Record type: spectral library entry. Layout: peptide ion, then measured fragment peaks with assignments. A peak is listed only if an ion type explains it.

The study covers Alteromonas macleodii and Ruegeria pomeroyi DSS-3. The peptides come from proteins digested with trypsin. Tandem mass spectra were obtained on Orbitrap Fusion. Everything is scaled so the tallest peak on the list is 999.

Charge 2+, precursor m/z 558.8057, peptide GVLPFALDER
157.0970; 204 "b2" / 158.0910; 35 "y1-NH3" / 175.1188; 256 "y1" /
183.1491; 66 "internal LP-CO" / 201.1230; 19 "internal LD-CO" / 211.1439; 42 "internal LP" /
217.1338; 401 "internal PF-CO" / 219.1122; 19 "internal FA" / 229.1166; 28 "internal LD" /
245.0759; 33 "internal DE" / 245.1287; 203 "internal PF" / 252.1708; 17 "b3-H2O" /
270.1809; 69 "b3" / 286.1508; 20 "y2-H2O" / 287.1349; 30 "y2-NH3" /
304.1610; 732 "y2" / 316.1652; 152 "internal PFA" / 402.1610; 18 "y3-NH3" /
419.1873; 64 "y3" / 424.2185; 352 "y7²⁺" / 429.2494; 34 "internal LPFA" /
480.7605; 25 "y8²⁺" / 532.2725; 117 "y4" / 603.3089; 481 "y5" /
750.3770; 459 "y6" / 830.4052; 38 "y7-NH3" / 847.4293; 999 "y7" /
960.5121; 58 "y8"
How sure: 0.99

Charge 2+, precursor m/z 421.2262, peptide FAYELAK
157.1334; 234 "internal LA-CO" / 185.1283; 186 "internal LA" / 191.1176; 999 "a2" /
200.1391; 89 "y2-H2O" / 201.1230; 25 "y2-NH3" / 207.1125; 245 "internal AY-CO" /
215.1388; 81 "internal EL-CO" / 218.1497; 577 "y2" / 219.1125; 271 "b2" /
225.1232; 15 "internal EL-H2O" / 235.1073; 326 "internal AY" / 243.1335; 89 "internal EL" /
265.1179; 229 "internal YE-CO" / 293.1127; 702 "internal YE" / 296.1596; 28 "internal ELA-H2O" /
312.1727; 16 "y5²⁺" / 314.1706; 73 "internal ELA" / 331.2334; 542 "y3" /
364.1495; 401 "internal AYE" / 382.1735; 13 "b3" / 388.1854; 18 "internal YEL-H2O" /
406.1968; 302 "internal YEL" / 442.2670; 116 "y4-H2O" / 460.2762; 253 "y4" /
477.2340; 155 "internal AYEL" / 511.2145; 14 "b4" / 605.3293; 13 "y5-H2O" /
623.3389; 715 "y5" / 676.3619; 12 "y6-H2O" / 694.3756; 574 "y6"
How sure: 0.99

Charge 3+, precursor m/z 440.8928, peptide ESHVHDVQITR
158.0920; 98 "y1-NH3" / 175.1187; 731 "y1" / 189.0866; 73 "a2" /
199.0713; 67 "b2-H2O" / 209.1393; 179 "internal HV-CO" / 225.0978; 190 "internal SH" /
237.1341; 222 "internal HV" / 250.1525; 129 "y4-H2O²⁺" / 253.0929; 104 "internal HD" /
259.1395; 198 "y2-NH3" / 276.1665; 380 "y2" / 286.6321; 392 "b5-H2O²⁺" /
324.1660; 145 "internal SHV" / 336.1295; 349 "b3-H2O" / 344.1453; 887 "b6-H2O²⁺" /
352.1601; 131 "internal VHD" / 353.1495; 136 "b6²⁺" / 354.1402; 119 "b3" /
368.8680; 35 "y9³⁺" / 372.2249; 46 "y3-NH3" / 389.2498; 687 "y3" /
393.6807; 71 "b7-H2O²⁺" / 434.7358; 158 "y7²⁺" / 434.8899; 116 "precursor-H2O³⁺" /
435.1992; 146 "b4-H2O" / 453.2076; 84 "b4" / 457.7089; 52 "b8-H2O²⁺" /
484.2687; 68 "y8²⁺" / 489.2210; 87 "internal HVHD" / 499.2985; 124 "y4-H2O" /
500.2821; 483 "y4-NH3" / 517.3088; 999 "y4" / 572.2574; 186 "b5-H2O" /
616.3760; 278 "y5" / 687.2818; 431 "b6-H2O" / 705.2936; 140 "b6" /
714.3820; 60 "y6-NH3" / 731.4053; 278 "y6" / 786.3545; 88 "b7-H2O" /
804.3688; 41 "b7" / 868.4645; 164 "y7" / 967.5266; 49 "y8"
How sure: 0.99

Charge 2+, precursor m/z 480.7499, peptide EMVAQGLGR
158.0918; 138 "y1-NH3" / 171.1123; 104 "internal VA" / 172.1079; 40 "internal AQ-CO" /
175.1188; 525 "y1" / 186.0851; 58 "internal QG" / 200.1027; 197 "internal AQ" /
215.1134; 75 "y2-NH3" / 232.1401; 199 "y2" / 233.0950; 508 "a2" /
243.0795; 124 "b2-H2O" / 257.1238; 84 "internal AQG" / 261.0899; 337 "b2" /
299.1714; 46 "internal VAQ" / 342.1479; 263 "b3-H2O" / 345.2236; 60 "y3" /
360.1576; 42 "b3" / 385.2210; 61 "y4-NH3" / 402.2452; 706 "y4" /
413.1852; 44 "b4-H2O" / 513.2775; 206 "y5-NH3" / 530.3027; 392 "y5" /
584.3145; 70 "y6-NH3" / 601.3408; 999 "y6" / 700.4085; 592 "y7"
How sure: 0.99